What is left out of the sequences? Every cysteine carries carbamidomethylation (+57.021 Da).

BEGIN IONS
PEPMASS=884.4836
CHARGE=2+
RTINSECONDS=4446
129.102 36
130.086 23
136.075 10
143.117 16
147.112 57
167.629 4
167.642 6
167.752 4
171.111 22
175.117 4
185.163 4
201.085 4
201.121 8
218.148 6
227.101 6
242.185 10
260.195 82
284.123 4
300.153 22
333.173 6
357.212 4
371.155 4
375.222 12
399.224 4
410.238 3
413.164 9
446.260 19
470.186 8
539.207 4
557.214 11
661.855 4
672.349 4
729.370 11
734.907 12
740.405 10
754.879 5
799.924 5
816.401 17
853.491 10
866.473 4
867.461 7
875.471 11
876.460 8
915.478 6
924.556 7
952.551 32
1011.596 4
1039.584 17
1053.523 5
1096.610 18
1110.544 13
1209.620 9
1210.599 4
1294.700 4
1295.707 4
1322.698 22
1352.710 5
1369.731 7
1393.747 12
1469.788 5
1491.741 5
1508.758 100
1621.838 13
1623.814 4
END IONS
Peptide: GLEVGQRIVSGPEADIK
Chance of being right: 99%
Also possible: n/a
PTMs: none
Chemical formula: C76H130N22O26
Calculated mass: 1766.9527 Da
Share of listed intensity explained: 82%
Backbone bonds with an ion: 12 of 16
Precursor neutral mass: 1766.953 Da
Residues the ladder does not order: G1-L2, G5-R7, P12-E13
Explained peaks:
b(15) 1508.758
y(2) 260.195
y(1) 147.112
y(1)-H2O 129.102
b(9) 952.551
y(1)-NH3 130.086
b(13) 1322.698
b(2) 171.111
b(3) 300.153
y(4) 446.260
b(11) 1096.610
y(8) 816.401
b(10) 1039.584
a(2) 143.117
b(16) 1621.838
y(3) 375.222
b(14) 1393.747
y(14)++ 734.907
precursor-H2O++ 875.471
y(7) 729.370
b(7) 740.405
y(2)-H2O 242.185
b(8) 853.491
internal PEAD 413.164
a(9) 924.556
y(13) 1369.731
y(9) 915.478
internal PE 227.101
y(13)-NH3 1352.710
b(15)-NH3 1491.741
b(15)++ 754.879
y(3)-H2O 357.212
y(6) 672.349
internal GPE 284.123
b(13)++ 661.855
internal SGPE 371.155
y(12)-NH3 1295.707
b(4) 399.224
y(12)-H2O 1294.700
internal EA 201.085

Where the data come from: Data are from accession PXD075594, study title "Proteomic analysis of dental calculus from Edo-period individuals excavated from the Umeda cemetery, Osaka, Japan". Calculus (<10 mg) decalcified with EDTA (Tryps-IN protocol); EDTA supernatant and washed pellet fractions digested with trypsin and Lys-C, C18 StageTip cleanup; LC-MS/MS on Orbitrap Q Exactive Plus. Sample details: organism: Homo sapiens; material: dental calculus (archaeological). The protease here was trypsin. Fragment spectra were generated by HCD and measured on Q Exactive Plus.